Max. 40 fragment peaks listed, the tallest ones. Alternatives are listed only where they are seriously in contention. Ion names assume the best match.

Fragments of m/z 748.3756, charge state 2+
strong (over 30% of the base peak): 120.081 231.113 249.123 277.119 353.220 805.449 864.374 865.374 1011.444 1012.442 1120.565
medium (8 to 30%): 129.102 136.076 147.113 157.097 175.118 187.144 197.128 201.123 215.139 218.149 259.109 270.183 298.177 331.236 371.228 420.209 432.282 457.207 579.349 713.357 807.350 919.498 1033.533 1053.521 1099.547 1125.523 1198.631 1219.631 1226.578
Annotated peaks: y1+ +K at 147.11; y2+ +A at 218.15; y3+ +L at 331.24; y4+ +T at 432.28; y5+ +F at 579.35; y7+ +PE at 805.45; y8+ +N at 919.50; y9+ +N at 1033.53; y10+ +S at 1120.57; y11+ +V at 1219.63; b2+ +EF at 277.12; y1-H2O+ at 129.10; y2-NH3+ at 201.12; b2-H2O+ at 259.11; a2+ at 249.12; TL-CO internal at 187.14; TL-H2O internal at 197.13; TL internal at 215.14; F immonium at 120.08
Top candidate: EFVSNNPEFTLAK (high)
Molecular formula: C68H102N16O22
Bonds covered: 10 of 12
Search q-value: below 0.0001
From protein: Uncharacterized protein (TGME49_259880, S8F1A2)
Species: Toxoplasma gondii
Measured neutral mass: 1494.737 Da
Residues whose order the peaks leave open: E1-F2, P7-E8
Apparently also in the isolation window: GVITLFGGENSSGEK (2+), giving b2+ at 157.10; b3+ at 270.18; b4+ at 371.23; y4+ at 420.21; y8+ at 807.35; y9+ at 864.37; y10+ at 1011.44

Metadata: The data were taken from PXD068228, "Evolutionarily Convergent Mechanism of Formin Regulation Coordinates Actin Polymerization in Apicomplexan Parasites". The sample derives from Toxoplasma gondii ME49. Sample details: strain: ME49; extract: in-gel tryptic digest. Digestion was done with trypsin. Note that the instrument was Orbitrap Eclipse.